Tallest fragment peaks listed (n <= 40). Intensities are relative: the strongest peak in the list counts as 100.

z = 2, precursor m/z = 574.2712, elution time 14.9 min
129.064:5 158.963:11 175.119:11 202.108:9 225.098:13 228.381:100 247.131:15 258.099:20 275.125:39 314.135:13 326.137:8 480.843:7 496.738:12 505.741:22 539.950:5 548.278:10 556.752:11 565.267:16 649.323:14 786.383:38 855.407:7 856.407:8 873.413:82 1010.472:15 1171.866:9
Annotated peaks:
  175.119 y1
  548.278 y5
  649.323 y6
  786.383 y7
  873.413 y8
  1010.472 y9
  505.741 y9^2
  275.125 b2
  855.407 y8-H2O
  496.738 y9-H2O^2
  247.131 a2
  565.267 prec-H2O^2
  225.098 int. HS
Plausible peptides:
* HHSHTTSQGR (high, 99%)
Mods: none
Bond coverage: 6 of 9
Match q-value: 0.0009
Protein: Filaggrin (FLG, P20930)
Measured neutral mass: 1146.528 Da
Cleavage: one end was not made by the enzyme
Residues whose order the peaks leave open: T6-G9

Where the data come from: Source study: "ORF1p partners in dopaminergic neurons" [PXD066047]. Organisms in this study: Homo sapiens and Mus musculus. Recorded for this sample: material: differentiated dopaminergic neurons. The proteins had been digested by trypsin. Instrument and fragmentation method: Orbitrap Exploris 480, HCD.